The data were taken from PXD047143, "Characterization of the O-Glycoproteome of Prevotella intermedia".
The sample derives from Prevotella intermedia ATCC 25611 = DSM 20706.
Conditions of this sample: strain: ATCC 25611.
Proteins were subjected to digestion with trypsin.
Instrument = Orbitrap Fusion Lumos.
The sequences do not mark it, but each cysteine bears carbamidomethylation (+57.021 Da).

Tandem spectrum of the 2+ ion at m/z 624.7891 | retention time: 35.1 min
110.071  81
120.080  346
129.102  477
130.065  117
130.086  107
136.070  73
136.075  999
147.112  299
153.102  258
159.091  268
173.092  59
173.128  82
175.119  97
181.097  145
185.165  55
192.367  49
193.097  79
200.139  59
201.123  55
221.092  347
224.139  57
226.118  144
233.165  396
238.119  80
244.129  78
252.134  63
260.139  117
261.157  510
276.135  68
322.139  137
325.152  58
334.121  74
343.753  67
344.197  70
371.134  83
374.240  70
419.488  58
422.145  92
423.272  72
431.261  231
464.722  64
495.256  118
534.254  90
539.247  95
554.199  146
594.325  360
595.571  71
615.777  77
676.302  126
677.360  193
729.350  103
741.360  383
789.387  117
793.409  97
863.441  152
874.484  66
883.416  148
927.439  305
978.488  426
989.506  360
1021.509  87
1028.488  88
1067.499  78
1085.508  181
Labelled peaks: y1 +K at 147.112; y2 +N at 261.157; y3 +L at 374.240; y4 +G at 431.261; y5 +Y at 594.325; y6 +M(ox) at 741.360; y7 +W at 927.439; y8 +T at 1028.488; y9 +G at 1085.508; b2 +YG at 221.092; b3 +T at 322.139; y1-H2O at 129.102; y1-NH3 at 130.086; y2-NH3 at 244.129; y6-CH4SO at 677.360; y7-CH4SO at 863.441; y9-CH4SO at 1021.509; y9-H2O at 1067.499; y9-H2O^2 at 534.254; a2 at 193.097; internal WM(ox) at 334.121; Y immonium at 136.075; W immonium at 159.091
Candidate sequences:
- YGTWM(ox)YGLNK, confident, 99%
Molecular formula: C58H81N13O16S
Precursor mass error: -0.7 ppm
Explained intensity: 53%
Bond coverage: 9 of 9
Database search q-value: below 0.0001
Order not shown by the fragments: none